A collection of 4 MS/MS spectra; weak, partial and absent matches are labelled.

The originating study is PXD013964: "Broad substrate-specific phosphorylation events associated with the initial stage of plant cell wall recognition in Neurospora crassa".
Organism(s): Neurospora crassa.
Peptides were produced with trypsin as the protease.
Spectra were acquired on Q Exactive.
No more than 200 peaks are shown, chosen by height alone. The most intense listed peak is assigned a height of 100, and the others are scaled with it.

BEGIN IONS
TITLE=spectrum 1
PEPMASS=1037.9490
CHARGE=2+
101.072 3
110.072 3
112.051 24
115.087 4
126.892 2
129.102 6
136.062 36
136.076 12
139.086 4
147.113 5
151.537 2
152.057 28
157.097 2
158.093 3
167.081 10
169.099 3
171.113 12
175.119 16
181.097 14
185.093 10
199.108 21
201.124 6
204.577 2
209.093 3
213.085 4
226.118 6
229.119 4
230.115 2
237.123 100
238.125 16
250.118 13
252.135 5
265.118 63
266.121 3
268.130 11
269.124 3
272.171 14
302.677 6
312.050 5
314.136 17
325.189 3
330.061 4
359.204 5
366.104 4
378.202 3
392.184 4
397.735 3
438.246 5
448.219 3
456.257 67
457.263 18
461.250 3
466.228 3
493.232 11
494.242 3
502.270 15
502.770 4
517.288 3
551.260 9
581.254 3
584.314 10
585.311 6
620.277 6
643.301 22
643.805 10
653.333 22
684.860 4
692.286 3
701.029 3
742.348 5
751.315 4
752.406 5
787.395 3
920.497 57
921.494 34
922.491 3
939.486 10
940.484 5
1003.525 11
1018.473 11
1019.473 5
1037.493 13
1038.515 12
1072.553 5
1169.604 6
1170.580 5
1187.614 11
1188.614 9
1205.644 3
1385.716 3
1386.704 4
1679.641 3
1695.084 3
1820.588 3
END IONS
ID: TYIDPTPST(ph)PAVS(ph)QPPSR as its M+1 isotope
Confidence: 80%
Lower-ranked matches: TYIDPTPS(ph)TPAVS(ph)QPPSR as its M+1 isotope [15%]
The fragments leave the site open.
Annotation (first sequence): 101.07 -> immonium Q; 136.08 -> immonium Y; 157.10 -> internal-PS-CO; 158.09 -> y1-NH3; 167.08 -> internal-PS-H2O; 169.10 -> internal-PA; 171.11 -> internal-AV; 175.12 -> y1; 181.10 -> internal-PT-H2O; 185.09 -> internal-PS; 199.11 -> internal-PT; 201.12 -> internal-ID-CO; 213.09 -> internal-DP; 226.12 -> internal-QP; 229.12 -> internal-ID; 237.12 -> a2; 238.13 -> a2 13C; 265.12 -> b2; 266.12 -> b2 13C; 314.14 -> internal-DPT; 359.20 -> y3; 366.10 -> internal-PST(ph); 378.20 -> b3; 392.18 -> internal-YID; 438.25 -> y4-H2O; 456.26 -> y4; 457.26 -> y4 13C; 493.23 -> b4; 551.26 -> y10-H3PO4 2+; 584.31 -> y5; 643.30 -> y12-H3PO4 2+; 643.81 -> y12-H3PO4 2+ 13C; 653.33 -> y6-H3PO4; 692.29 -> y12 2+; 742.35 -> y14-H3PO4 2+; 751.32 -> y6; 752.41 -> y7-H3PO4; 920.50 -> y9-H3PO4; 921.49 -> y9-H3PO4 13C; 922.49 -> y9-H3PO4 13C2; 1018.47 -> y9; 1019.47 -> y9 13C

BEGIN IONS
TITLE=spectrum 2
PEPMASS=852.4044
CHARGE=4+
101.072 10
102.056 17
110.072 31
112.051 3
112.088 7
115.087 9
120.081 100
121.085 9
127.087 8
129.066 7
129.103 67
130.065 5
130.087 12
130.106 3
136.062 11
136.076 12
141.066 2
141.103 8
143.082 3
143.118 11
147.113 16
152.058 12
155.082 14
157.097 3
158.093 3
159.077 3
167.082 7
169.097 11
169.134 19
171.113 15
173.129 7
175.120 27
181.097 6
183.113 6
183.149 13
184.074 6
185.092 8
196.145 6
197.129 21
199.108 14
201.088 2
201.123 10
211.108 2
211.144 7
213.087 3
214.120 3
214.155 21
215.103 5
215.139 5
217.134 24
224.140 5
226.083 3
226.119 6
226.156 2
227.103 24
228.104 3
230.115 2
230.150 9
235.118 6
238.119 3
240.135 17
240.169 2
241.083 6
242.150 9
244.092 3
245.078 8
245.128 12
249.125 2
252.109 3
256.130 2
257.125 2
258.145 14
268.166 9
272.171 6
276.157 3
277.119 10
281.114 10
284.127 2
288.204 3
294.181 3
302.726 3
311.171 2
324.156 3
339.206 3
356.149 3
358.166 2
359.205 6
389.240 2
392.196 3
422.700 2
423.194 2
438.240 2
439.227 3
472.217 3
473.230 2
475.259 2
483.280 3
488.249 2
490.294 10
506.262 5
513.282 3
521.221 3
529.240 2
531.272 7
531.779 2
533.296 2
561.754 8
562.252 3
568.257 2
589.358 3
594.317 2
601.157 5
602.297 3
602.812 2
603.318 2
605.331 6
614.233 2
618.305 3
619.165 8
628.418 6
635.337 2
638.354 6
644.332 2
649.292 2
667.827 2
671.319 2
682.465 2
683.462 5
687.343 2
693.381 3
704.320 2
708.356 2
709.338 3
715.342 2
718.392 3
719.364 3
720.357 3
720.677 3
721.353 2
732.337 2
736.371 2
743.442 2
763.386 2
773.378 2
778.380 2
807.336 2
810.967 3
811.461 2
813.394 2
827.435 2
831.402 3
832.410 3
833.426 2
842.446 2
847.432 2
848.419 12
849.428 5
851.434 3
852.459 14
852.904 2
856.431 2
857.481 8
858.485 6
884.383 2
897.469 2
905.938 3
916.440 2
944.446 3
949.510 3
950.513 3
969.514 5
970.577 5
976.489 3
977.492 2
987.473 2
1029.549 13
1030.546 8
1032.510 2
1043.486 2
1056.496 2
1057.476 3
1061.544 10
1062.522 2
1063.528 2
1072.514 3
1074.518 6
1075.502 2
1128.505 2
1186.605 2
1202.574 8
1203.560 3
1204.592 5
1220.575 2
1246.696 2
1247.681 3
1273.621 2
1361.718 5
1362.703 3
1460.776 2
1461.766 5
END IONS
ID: TKFEVNEPEPFFEEGVHNAPEEEEVTLEK as its M+3 isotope
Confidence: 85%
Lower-ranked matches: TKFEVNEPEPFFEEGVHN(deam)APEEEEVTLEK as its M+2 isotope [5%]
Deamidation and a 13C precursor both add about 1 Da.
Annotation (first sequence): 102.06 -> immonium E; 110.07 -> immonium H; 120.08 -> immonium F; 121.09 -> immonium F 13C; 129.10 -> y1-H2O; 130.09 -> y1-NH3; 130.11 -> y1-H2O 13C; 147.11 -> y1; 230.15 -> b2; 258.15 -> y2-H2O; 276.16 -> y2; 324.16 -> internal-PEP; 356.15 -> internal-EPE; 359.21 -> b3-H2O; 389.24 -> y3; 392.20 -> internal-PFF; 488.25 -> b4-H2O; 490.29 -> y4; 506.26 -> b4; 529.24 -> b9-NH3 2+; 589.36 -> y5; 605.33 -> b5; 614.23 -> internal-PEEEE; 718.39 -> y6; 719.36 -> b6; 831.40 -> b7-NH3; 832.41 -> b7-NH3 13C; 847.43 -> y7; 848.42 -> b7; 849.43 -> b7 13C; 976.49 -> y8; 977.49 -> y8 13C; 1043.49 -> y18 2+; 1056.50 -> b9-H2O; 1057.48 -> b9-NH3; 1074.52 -> b9; 1202.57 -> y10; 1273.62 -> y11

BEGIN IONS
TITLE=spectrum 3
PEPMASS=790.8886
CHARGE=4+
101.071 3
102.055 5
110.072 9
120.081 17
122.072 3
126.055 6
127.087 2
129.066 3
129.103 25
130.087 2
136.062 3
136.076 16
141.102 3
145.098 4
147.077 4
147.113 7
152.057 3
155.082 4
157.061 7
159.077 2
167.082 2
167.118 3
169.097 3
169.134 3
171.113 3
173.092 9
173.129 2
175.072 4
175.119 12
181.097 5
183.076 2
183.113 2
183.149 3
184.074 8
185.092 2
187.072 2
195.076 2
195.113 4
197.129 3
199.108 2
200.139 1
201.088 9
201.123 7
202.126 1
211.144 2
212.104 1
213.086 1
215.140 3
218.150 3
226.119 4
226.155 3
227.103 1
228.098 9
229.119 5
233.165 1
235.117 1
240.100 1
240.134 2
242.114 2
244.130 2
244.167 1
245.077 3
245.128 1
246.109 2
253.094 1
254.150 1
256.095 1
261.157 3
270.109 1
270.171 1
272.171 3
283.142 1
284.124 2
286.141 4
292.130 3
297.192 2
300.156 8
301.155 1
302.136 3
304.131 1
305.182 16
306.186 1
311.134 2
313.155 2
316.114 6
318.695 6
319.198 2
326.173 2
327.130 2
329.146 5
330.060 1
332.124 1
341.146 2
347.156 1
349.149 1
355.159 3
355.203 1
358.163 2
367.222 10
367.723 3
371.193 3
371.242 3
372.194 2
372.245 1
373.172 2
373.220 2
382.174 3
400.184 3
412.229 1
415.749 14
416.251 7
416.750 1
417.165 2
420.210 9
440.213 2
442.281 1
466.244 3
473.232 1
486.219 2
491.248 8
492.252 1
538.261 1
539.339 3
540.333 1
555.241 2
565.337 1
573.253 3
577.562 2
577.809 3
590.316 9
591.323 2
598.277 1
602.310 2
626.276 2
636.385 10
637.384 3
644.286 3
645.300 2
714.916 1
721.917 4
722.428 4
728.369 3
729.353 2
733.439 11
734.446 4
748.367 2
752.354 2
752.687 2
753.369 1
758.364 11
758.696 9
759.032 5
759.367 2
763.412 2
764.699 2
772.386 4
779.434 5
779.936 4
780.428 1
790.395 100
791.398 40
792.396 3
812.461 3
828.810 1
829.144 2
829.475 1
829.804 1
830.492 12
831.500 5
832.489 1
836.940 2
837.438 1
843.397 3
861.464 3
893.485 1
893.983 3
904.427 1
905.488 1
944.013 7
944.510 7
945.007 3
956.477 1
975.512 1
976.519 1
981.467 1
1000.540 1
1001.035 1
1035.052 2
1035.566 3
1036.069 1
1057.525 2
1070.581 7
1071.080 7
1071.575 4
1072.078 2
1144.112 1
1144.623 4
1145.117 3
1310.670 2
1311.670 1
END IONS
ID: SSATAEDLFAS(ph)ITLDDRPSGSKPPPPPVAR as its M+1 isotope
Confidence: 80%
Annotation: 102.06 -> immonium E; 120.08 -> immonium F; 147.08 -> a2; 157.06 -> b2-H2O; 175.07 -> b2; 175.12 -> y1; 226.12 -> internal-ATA-H2O; 228.10 -> b3-H2O; 242.11 -> internal-PSG; 244.13 -> internal-ATA; 246.11 -> b3; 270.17 -> y5 2+; 284.12 -> internal-TAE-H2O; 302.14 -> internal-TAE; 316.11 -> internal-AED; 318.70 -> y6 2+; 319.20 -> y6 2+ 13C; 329.15 -> b4-H2O; 347.16 -> b4; 358.16 -> internal-EDL; 367.22 -> y7 2+; 367.72 -> y7 2+ 13C; 373.17 -> internal-ATAE; 400.18 -> b5-H2O; 415.75 -> y8 2+; 416.25 -> y8 2+ 13C; 416.75 -> y8 2+ 13C2; 417.17 -> internal-TAED; 442.28 -> y4; 636.39 -> y6; 637.38 -> y6 13C; 721.92 -> y14 2+; 733.44 -> y7; 734.45 -> y7 13C; 779.43 -> y15 2+; 779.94 -> y15 2+ 13C; 830.49 -> y8; 831.50 -> y8 13C; 836.94 -> y16 2+; 837.44 -> y16 2+ 13C; 893.49 -> y17 2+; 893.98 -> y17 2+ 13C; 944.01 -> y18 2+; 944.51 -> y18 2+ 13C; 945.01 -> y18 2+ 13C2; 1070.58 -> y21-H3PO4 2+; 1071.08 -> y21-H3PO4 2+ 13C; 1071.58 -> y21-H3PO4 2+ 13C2; 1072.08 -> y21-H3PO4 2+ 13C3; 1144.11 -> y22-H3PO4 2+; 1144.62 -> y22-H3PO4 2+ 13C; 1145.12 -> y22-H3PO4 2+ 13C2

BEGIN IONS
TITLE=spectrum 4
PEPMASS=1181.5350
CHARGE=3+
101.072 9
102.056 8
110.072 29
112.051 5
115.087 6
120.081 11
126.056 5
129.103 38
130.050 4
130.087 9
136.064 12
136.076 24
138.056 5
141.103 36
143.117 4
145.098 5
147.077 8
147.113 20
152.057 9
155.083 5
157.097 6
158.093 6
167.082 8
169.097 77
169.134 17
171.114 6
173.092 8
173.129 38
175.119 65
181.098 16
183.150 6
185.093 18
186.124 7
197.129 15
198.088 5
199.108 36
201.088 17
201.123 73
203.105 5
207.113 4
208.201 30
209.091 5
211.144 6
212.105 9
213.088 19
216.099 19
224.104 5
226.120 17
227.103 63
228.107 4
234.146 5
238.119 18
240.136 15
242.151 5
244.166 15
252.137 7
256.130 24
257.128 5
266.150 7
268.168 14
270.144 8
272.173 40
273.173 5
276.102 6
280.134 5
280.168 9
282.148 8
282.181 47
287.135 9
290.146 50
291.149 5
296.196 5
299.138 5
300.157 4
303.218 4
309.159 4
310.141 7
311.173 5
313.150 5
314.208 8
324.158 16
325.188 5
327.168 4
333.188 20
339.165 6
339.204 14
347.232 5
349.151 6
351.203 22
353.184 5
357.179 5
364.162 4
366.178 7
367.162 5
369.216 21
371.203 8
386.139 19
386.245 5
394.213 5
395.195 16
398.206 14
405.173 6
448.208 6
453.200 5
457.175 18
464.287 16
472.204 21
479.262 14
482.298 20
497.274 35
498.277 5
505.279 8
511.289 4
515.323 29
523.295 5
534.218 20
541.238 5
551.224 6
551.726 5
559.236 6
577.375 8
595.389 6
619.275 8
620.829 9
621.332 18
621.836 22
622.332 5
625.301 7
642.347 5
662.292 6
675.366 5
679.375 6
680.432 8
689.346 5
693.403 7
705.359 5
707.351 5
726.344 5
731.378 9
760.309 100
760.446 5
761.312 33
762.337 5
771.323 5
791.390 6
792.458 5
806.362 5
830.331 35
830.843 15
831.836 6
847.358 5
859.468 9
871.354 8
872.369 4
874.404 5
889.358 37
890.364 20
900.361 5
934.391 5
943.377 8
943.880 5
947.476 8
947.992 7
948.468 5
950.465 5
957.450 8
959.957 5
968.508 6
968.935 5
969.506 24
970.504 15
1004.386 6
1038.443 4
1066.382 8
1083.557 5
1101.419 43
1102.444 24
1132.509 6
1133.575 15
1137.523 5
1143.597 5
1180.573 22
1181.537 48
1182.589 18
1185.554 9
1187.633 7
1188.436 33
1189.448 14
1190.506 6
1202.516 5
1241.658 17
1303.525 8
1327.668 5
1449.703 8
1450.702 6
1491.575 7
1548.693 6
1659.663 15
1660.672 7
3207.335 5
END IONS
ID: SLLPALS(ph)QPVAATTPEPEPASTDSPDEPEEDDR as its M+1 isotope
Confidence: 65%
Lower-ranked matches: SLLPALSQPVAATT(ph)PEPEPASTDSPDEPEEDDR as its M+1 isotope [15%]; SLLPALSQPVAAT(ph)TPEPEPASTDSPDEPEEDDR as its M+1 isotope [10%]
The fragments leave the site open.
Annotation (first sequence): 101.07 -> immonium Q; 102.06 -> immonium E; 158.09 -> y1-NH3; 173.13 -> a2; 175.12 -> y1; 201.12 -> b2; 238.12 -> internal-PAS-H2O; 242.15 -> internal-VAA; 256.13 -> internal-PAS; 268.17 -> internal-PVA; 282.18 -> internal-LPA; 290.15 -> y2; 291.15 -> y2 13C; 296.20 -> b3-H2O; 300.16 -> internal-TTP; 314.21 -> b3; 324.16 -> internal-PEP; 325.19 -> internal-QPV; 339.20 -> internal-PVAA; 357.18 -> internal-PAST; 395.20 -> internal-PEPA; 405.17 -> y3; 453.20 -> internal-PEPE; 464.29 -> b5-H2O; 472.20 -> internal-PASTD; 482.30 -> b5; 534.22 -> y4; 551.22 -> y9 2+; 551.73 -> y9 2+ 13C; 559.24 -> internal-PASTDS; 577.38 -> b6-H2O; 595.39 -> b6; 760.31 -> y6; 761.31 -> y6 13C; 792.46 -> b8-H3PO4; 830.33 -> y15 2+; 871.35 -> y7-H2O; 889.36 -> y7; 890.36 -> y7 13C; 943.38 -> y17 2+; 943.88 -> y17 2+ 13C; 1004.39 -> y8; 1101.42 -> y9; 1491.58 -> y13; 1659.66 -> y15; 1660.67 -> y15 13C